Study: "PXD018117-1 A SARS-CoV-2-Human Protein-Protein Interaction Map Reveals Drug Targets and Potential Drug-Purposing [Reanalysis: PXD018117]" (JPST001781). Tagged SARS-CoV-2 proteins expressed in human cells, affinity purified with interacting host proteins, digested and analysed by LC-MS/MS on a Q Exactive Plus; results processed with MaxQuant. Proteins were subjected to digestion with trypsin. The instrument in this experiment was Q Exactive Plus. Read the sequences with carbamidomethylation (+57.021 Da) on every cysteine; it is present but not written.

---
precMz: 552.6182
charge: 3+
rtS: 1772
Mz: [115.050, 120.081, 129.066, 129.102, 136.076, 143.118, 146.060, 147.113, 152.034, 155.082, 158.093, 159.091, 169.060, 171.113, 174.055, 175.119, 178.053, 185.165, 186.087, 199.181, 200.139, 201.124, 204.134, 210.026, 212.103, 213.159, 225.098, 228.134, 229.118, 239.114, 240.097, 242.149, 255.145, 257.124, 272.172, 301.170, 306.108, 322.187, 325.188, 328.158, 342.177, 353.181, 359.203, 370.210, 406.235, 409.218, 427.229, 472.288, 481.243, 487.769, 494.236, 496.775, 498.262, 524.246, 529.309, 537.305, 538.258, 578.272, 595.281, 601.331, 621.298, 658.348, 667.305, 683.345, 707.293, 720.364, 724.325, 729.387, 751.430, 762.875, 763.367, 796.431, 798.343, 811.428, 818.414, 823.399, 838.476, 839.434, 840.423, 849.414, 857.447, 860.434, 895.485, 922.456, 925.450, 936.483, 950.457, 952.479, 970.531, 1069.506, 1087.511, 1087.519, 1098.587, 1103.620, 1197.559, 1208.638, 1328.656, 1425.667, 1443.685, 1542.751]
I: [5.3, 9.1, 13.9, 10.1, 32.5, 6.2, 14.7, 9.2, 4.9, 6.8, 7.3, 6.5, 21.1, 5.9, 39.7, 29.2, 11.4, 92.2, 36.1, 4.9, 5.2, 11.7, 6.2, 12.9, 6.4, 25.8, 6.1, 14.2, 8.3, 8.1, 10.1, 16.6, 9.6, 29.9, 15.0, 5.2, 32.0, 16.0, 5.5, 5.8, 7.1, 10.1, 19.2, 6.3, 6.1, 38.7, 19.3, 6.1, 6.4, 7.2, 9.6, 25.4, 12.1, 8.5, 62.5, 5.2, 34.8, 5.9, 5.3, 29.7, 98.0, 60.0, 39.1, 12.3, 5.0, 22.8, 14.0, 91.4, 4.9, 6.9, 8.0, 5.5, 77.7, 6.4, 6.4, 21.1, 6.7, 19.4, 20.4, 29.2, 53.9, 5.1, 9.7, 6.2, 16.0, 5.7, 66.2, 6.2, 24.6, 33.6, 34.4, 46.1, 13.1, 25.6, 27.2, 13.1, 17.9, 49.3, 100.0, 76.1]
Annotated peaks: 175.119 is y1+ +R | 409.218 is y3+ +AY | 524.246 is y4+ +D | 621.298 is y5+ +P | 720.364 is y6+ +V | 849.414 is y7+ +E | 950.457 is y8+ +T | 1087.519 is y9+ +H | 1328.656 is y11+ +LQ | 1443.685 is y12+ +D | 1542.751 is y13+ +V | 213.159 is b2+ +IV | 936.483 is b8+ | 158.093 is y1-NH3+ | 1069.506 is y9-H2O+ | 1197.559 is y10-H2O+ | 1425.667 is y12-H2O+ | 762.875 is y13-H2O++ | 763.367 is y13-NH3++ | 185.165 is a2+ | 494.236 is DLQH internal | 136.076 is Imm-Y
Match: IVDLQHTEVPDAYR (high)
Formula: C73H114N20O24 | Precursor error: +0.8 ppm | Intensity explained: 39% | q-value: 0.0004 | Order taken from the database: L4-Q5, A12-Y13